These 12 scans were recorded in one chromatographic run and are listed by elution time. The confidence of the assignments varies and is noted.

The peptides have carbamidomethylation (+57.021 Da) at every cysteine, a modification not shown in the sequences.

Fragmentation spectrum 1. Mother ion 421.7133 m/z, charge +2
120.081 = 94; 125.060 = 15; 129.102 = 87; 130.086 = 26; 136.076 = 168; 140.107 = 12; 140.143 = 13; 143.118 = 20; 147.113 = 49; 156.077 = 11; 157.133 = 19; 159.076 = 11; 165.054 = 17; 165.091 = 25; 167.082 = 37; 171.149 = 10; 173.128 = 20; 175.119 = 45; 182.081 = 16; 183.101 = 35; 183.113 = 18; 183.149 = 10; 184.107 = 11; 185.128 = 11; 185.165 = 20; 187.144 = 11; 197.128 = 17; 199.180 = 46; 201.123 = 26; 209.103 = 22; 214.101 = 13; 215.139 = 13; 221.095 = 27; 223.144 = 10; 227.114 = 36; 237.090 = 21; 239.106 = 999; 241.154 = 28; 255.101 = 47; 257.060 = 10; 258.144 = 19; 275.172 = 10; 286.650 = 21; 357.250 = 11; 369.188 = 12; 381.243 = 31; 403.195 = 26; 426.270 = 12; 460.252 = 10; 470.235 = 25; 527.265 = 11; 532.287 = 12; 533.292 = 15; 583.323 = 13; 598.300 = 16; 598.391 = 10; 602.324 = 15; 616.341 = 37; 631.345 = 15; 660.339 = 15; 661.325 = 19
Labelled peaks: y2 +HA (227.114) | y4 +AA (369.188) | y5 +T (470.235) | y6 +L (583.323) | y2-18 (209.103) | b5-18 (527.265) | b6-18 (598.300)
Potential peptides:
1. QMLTAAHA (confidence 80%)
2. something unlisted (confidence 20%)

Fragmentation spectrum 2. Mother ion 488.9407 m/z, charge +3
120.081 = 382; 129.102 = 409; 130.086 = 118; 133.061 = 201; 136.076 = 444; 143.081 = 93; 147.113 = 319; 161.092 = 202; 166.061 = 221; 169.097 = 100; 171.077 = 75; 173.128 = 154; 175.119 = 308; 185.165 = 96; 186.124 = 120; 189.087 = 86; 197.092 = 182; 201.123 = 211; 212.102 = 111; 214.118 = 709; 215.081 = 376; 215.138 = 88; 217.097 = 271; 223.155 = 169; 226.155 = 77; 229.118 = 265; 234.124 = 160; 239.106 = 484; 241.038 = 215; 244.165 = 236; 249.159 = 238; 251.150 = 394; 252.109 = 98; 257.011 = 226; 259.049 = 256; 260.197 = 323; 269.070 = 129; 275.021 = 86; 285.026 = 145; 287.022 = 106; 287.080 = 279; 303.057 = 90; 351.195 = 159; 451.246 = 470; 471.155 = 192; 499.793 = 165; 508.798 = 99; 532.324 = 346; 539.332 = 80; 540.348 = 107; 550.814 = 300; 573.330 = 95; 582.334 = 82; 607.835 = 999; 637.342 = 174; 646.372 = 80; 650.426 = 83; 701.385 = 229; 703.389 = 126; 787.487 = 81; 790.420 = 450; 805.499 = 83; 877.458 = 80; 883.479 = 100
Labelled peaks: y1 +R (175.119) | y9^2+ (550.814) | y10^2+ +N (607.835) | y11^3+ +H (451.246) | b2 +LH (251.150) | y5-17 (637.342) | y7-17 (883.479) | a2 (223.155) | F immonium (120.081)
Potential peptides:
1. LHNSIFVPRPER (confidence 70%)
2. something unlisted (confidence 30%)

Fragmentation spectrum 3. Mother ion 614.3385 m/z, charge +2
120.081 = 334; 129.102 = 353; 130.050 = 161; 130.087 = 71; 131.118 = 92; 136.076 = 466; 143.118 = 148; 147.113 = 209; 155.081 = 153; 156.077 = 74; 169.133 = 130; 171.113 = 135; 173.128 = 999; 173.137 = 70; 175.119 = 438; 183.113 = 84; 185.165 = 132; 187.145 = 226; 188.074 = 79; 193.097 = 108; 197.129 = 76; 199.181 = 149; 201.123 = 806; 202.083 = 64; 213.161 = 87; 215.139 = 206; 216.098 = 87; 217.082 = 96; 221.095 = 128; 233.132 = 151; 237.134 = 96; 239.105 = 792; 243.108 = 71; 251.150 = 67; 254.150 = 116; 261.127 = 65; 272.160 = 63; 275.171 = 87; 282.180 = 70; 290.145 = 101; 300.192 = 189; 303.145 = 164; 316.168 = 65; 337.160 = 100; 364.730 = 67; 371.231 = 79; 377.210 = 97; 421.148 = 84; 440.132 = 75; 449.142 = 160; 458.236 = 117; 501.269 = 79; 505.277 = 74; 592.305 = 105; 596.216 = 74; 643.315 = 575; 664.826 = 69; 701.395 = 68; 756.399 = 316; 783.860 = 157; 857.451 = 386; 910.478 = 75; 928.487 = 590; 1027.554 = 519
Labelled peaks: y1 +R (175.119) | y4 +GPE (458.236) | y6 +GQ (643.315) | y7 +L (756.399) | y8 +T (857.451) | y9 +A (928.487) | y10 +V (1027.554) | b2 +TV (201.123) | b3 +V (300.192) | b4 +A (371.231) | y9-18 (910.478) | y10-18^2+ (505.277) | b2-18 (183.113) | b3-18 (282.180) | a2 (173.128) | internal-VA-28 (143.118) | internal-GP (155.081) | internal-VA (171.113) | internal-TL-28 (187.145) | internal-TL-18 (197.129) | internal-TL (215.139) | internal-GQG (243.108) | internal-VAT-18 (254.150) | internal-VAT (272.160)
Potential peptides:
1. TVVATLGQGPER (confidence 99%)
Mods: none
Elemental formula: C52H90N16O18

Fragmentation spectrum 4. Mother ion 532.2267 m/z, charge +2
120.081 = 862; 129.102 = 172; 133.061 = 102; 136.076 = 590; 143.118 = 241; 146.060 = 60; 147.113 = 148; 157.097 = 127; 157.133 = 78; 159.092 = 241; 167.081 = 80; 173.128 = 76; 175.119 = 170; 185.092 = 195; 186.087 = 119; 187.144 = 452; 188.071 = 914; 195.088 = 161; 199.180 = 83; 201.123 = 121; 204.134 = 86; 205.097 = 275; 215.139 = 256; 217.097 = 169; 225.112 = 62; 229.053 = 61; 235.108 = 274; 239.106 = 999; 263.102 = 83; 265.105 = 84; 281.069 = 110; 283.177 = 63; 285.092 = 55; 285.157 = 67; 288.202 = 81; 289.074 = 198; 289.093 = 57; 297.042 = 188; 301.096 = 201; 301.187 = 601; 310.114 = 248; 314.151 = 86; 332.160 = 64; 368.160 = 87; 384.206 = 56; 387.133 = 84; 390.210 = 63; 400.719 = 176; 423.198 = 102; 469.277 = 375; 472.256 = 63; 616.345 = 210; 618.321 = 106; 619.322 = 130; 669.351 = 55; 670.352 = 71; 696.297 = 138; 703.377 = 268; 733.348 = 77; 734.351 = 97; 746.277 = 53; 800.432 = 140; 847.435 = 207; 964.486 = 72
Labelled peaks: y1 +W (205.097) | y2 +Y (368.160) | b2 +GH (195.088) | b3 +D (310.114) | b4 +I (423.198) | b7 +SAD (696.297) | Y immonium (136.076) | W immonium (159.092)
Potential peptides:
1. GHDISADYW (confidence 75%)
2. something unlisted (confidence 25%)

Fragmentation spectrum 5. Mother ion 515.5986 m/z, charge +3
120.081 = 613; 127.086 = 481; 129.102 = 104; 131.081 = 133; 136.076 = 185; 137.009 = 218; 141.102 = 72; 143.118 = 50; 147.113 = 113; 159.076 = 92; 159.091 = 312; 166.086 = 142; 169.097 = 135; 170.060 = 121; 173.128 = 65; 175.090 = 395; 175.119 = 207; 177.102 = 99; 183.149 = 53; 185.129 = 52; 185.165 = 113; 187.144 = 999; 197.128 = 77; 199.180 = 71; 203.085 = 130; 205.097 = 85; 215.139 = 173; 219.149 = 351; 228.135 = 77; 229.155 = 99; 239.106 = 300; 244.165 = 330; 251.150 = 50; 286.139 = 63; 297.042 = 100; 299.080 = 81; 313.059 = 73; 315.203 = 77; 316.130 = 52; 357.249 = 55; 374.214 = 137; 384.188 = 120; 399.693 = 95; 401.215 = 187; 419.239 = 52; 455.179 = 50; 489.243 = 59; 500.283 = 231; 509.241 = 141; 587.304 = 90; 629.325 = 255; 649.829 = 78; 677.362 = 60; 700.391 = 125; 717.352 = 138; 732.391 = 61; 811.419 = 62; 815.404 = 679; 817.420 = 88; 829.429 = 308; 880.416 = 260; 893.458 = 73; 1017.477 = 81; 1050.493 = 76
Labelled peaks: y1 +R (175.119) | y3 +AQ (374.214) | y4 +D (489.243) | y6 +EV (717.352) | y7 +Y (880.416) | y8 +H (1017.477) | y8^2+ (509.241) | y11^2+ +PAL (649.829) | a2 (219.149) | internal-VDA (286.139) | internal-PALH (419.239) | F immonium (120.081) | Y immonium (136.076)
Potential peptides:
1. FVPALHYEVDAQR (confidence 95%)
Mods: none
Elemental formula: C71H105N19O20

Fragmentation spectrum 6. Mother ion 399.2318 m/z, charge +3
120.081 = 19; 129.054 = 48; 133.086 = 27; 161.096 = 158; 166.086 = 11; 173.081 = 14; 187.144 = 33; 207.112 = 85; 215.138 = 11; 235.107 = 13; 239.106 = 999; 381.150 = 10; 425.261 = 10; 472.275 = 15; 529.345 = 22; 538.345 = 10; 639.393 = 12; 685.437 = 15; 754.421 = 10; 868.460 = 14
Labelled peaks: y3 +LHR (425.261) | y4 +L (538.345) | y5 +T (639.393) | y6 +D (754.421) | y7 +N (868.460) | b2 +LT (215.138) | a2 (187.144)
Potential peptides:
1. LTLNDTLLHR (confidence 90%)
Mods: none
Elemental formula: C52H90N16O16

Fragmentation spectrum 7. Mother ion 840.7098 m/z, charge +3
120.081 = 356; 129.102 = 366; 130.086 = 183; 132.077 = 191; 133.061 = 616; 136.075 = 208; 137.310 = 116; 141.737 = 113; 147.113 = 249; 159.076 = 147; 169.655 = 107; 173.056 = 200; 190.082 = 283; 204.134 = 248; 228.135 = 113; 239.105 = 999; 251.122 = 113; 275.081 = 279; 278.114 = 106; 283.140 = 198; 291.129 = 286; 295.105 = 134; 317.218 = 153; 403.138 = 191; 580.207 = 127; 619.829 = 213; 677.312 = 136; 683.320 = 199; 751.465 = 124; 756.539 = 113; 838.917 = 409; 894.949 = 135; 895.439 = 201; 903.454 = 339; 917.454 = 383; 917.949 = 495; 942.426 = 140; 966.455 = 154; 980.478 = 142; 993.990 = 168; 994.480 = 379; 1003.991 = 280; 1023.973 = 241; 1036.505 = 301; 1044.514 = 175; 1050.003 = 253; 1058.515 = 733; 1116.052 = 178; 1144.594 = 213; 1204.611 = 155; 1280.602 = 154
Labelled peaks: y1 +K (147.113) | y6 (677.312) | y14^2+ (838.917) | y16^2+ +TG (917.949) | y18^2+ +PD (1023.973) | b2 +NC (275.081) | b3 +Q (403.138) | y1-18 (129.102) | y1-17 (130.086) | y17-18^2+ (966.455) | Y immonium (136.075)
Potential peptides:
1. NCQAPDTGNMEVLHLYGSEEQK (confidence 85%)
2. something unlisted (confidence 15%)
Mods: only the fixed ones
Elemental formula: C104H162N30O39S2

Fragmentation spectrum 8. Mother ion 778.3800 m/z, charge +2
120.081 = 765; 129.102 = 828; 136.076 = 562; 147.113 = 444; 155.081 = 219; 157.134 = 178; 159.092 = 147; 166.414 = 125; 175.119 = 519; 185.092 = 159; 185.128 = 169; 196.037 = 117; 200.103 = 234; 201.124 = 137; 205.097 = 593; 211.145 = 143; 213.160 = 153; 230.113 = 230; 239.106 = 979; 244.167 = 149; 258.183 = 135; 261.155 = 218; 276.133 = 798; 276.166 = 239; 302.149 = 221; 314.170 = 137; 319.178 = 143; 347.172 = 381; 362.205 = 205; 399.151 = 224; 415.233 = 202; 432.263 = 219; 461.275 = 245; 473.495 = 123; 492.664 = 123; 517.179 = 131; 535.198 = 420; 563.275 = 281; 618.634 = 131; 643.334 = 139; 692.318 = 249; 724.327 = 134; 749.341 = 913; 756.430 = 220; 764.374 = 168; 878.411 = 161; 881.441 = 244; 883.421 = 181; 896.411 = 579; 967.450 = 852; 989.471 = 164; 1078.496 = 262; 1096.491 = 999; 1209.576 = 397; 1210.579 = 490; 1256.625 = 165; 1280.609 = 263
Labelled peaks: y1 +R (175.119) | y2 +T (276.166) | y5 +SAE (563.275) | y6 +E (692.318) | y7 +G (749.341) | y8 +F (896.411) | y9 +A (967.450) | y10 +E (1096.491) | y11 +L (1209.576) | y12 +A (1280.609) | b2 +FG (205.097) | b3 +A (276.133) | b4 +A (347.172) | y8-18 (878.411) | a4 (319.178) | internal-AL-28 (157.134) | internal-AL (185.128) | internal-GAA (200.103) | internal-ALE (314.170) | F immonium (120.081) | y11 iso1 (1210.579)
Potential peptides:
1. FGAALEAFGESAETR (confidence 90%)
Mods: none
Elemental formula: C68H102N18O24

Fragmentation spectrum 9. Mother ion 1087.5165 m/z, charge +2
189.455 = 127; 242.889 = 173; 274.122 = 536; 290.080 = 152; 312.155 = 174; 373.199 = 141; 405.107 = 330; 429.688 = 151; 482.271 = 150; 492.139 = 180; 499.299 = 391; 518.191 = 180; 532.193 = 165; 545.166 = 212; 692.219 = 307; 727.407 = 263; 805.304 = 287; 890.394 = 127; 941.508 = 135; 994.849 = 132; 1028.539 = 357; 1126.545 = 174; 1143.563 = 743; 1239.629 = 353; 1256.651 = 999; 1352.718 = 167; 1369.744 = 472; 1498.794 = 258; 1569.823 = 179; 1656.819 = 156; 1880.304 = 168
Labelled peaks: y4 (499.299) | y6 +LD (727.407) | y8 +DV (941.508) | y9 +S (1028.539) | y10 +D (1143.563) | y11 +L (1256.651) | y12 +I (1369.744) | y13 +E (1498.794) | y14 +A (1569.823) | b2 +IC (274.122) | b4 +ED (518.191) | b7 +SAE (805.304) | y4-17 (482.271) | y10-17 (1126.545) | y11-17 (1239.629) | y12-17 (1352.718) | internal-CE (290.080) | internal-CED (405.107) | internal-CEDS (492.139)
Potential peptides:
1. ICEDSAEILDSDVLDRPLN (confidence 99%)
Mods: only the fixed ones
Elemental formula: C90H148N24O36S

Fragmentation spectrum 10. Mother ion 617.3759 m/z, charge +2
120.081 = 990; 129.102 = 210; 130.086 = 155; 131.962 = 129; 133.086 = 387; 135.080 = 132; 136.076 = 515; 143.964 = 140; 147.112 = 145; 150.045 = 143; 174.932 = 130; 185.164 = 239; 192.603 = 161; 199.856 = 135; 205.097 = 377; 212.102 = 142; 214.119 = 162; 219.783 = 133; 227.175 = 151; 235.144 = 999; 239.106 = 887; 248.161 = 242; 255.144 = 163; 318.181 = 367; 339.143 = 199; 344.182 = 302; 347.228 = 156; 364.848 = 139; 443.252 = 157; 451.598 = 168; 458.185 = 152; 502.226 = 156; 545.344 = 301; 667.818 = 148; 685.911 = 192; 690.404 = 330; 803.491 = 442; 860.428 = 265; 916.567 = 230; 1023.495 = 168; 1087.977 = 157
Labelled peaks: y1 +K (147.112) | y2 +T (248.161) | y3 +V (347.228) | y6 +TEL (690.404) | y7 +L (803.491) | y8 +L (916.567) | b2 +FG (205.097) | b3 +I (318.181) | y1-18 (129.102) | y1-17 (130.086) | internal-LTE (344.182) | internal-TELV (443.252) | F immonium (120.081)
Potential peptides:
1. FGILLTELVTK (confidence 99%)
Mods: none
Elemental formula: C59H100N12O16

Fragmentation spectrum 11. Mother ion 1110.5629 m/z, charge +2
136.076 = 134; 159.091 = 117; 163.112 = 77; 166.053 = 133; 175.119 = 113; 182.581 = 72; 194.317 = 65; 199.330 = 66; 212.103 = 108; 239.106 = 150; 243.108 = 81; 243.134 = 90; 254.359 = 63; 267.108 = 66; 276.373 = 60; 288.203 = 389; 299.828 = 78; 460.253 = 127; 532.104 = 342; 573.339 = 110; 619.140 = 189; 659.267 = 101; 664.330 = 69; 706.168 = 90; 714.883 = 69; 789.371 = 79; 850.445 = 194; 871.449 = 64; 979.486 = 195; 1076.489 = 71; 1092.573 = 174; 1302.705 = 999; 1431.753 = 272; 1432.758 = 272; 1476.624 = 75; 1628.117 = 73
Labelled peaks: y1 +R (175.119) | y2 +L (288.203) | y4 +GD (460.253) | y5 +I (573.339) | y7 +NY (850.445) | y8 +E (979.486) | y9 +L (1092.573) | y11 +PL (1302.705) | y12 +E (1431.753) | b8 (789.371) | b7-17 (659.267) | internal-LE (243.134) | Y immonium (136.076) | y12 iso1 (1432.758)
Potential peptides:
1. TSTGTNNLEPLLENYIGDLR (confidence 90%)
Mods: none
Elemental formula: C95H154N26O35

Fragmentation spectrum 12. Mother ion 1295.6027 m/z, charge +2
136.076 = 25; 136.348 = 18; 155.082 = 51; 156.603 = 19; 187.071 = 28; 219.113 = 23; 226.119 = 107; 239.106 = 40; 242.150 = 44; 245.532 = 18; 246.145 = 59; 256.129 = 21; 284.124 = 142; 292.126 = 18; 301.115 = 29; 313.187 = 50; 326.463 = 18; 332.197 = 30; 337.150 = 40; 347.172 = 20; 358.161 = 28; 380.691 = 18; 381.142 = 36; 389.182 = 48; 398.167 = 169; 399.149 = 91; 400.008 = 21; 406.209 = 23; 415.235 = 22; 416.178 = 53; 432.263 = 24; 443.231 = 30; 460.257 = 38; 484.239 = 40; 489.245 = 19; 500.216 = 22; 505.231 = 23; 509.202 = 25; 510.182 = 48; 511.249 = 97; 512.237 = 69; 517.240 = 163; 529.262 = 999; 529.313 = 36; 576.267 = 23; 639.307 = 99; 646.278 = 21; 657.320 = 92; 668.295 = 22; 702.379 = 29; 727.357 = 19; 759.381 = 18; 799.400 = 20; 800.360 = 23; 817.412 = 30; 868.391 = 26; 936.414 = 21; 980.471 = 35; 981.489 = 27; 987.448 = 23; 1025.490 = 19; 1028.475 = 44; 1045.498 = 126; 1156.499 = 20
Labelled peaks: y2 +NL (246.145) | y5 +PGE (529.262) | y6 +Q (657.320) | y9 +PQY (1045.498) | b2 +LQ (242.150) | b3 +A (313.187) | b4 +F (460.257) | b6 +LE (702.379) | b7 +D (817.412) | b8 +Y (980.471) | y3-17 (358.161) | y5-18 (511.249) | y5-17 (512.237) | y6-18 (639.307) | y9-17 (1028.475) | b4-17 (443.231) | b7-18 (799.400) | a4 (432.263) | internal-PG (155.082) | internal-GE (187.071) | internal-AF (219.113) | internal-PQ (226.119) | internal-PGE (284.124) | internal-GEN (301.115) | internal-AFL (332.197) | internal-QAF (347.172) | internal-PQY (389.182) | internal-PGEN (398.167) | internal-FLED (505.231) | internal-PQYQ (517.240) | Y immonium (136.076)
Potential peptides:
1. LQAFLEDYFTSTEPQYQPGENL (confidence 90%)
Mods: none
Elemental formula: C118H168N26O40

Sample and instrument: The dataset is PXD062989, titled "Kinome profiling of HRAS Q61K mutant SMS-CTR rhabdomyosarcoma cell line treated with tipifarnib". Species sampled: Homo sapiens. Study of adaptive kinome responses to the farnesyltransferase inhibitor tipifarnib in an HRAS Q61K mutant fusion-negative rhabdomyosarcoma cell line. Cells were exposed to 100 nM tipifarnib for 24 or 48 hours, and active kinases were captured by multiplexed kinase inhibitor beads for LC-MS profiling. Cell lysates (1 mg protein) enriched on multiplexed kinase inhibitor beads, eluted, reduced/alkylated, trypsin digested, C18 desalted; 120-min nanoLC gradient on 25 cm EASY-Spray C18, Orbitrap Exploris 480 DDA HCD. Recorded for this sample: strain: SMS-CTR; material: rhabdomyosarcoma cell line; genotype: HRAS Q61K mutant; extract: multiplexed kinase inhibitor bead enrichment. Peptides were produced with trypsin as the protease. Fragment ions were generated by HCD.